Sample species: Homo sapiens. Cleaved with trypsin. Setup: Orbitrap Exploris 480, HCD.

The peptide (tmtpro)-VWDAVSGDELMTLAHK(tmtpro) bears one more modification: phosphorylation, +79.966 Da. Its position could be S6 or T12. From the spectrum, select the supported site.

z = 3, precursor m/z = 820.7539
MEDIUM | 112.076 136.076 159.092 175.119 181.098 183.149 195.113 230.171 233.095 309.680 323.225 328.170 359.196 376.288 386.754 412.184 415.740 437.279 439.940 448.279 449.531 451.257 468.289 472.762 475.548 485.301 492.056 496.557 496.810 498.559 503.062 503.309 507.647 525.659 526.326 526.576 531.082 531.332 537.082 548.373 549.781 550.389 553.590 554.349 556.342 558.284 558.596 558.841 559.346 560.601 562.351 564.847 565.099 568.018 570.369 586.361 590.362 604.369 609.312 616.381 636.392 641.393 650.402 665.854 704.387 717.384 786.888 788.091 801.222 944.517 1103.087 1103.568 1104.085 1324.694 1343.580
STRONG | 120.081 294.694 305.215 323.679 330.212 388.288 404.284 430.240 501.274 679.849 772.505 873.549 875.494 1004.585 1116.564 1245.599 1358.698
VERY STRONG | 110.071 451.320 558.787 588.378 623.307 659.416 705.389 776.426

The assignment to S6 agrees with y7^2 at 559.346, y5 at 873.549 and y6 at 1004.585, while the assignment to T12 does not. S6 is the modified position, so the peptide reads (tmtpro)-VWDAVS(ph)GDELMTLAHK(tmtpro).

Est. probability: 99%
Matched peaks: 110.071 is imm(H), 159.092 is imm(W), 233.095 is int. MT, 294.694 is y2^2, 305.215 is intact tag, 330.212 is y3^2, 376.288 is a1, 386.754 is y4^2, 404.284 is b1, 437.279 is y5^2, 451.320 is y1, 559.346 is y7^2, 570.369 is y2-H2O, 588.378 is y2, 590.362 is b2, 659.416 is y3, 705.389 is b3, 772.505 is y4, 776.426 is b4, 788.091 is prec-H3PO4^3, 873.549 is y5, 875.494 is b5, 944.517 is b6-H3PO4, 1004.585 is y6, 1116.564 is b8-H3PO4, 1245.599 is b9-H3PO4, 1343.580 is b9, 1358.698 is b10-H3PO4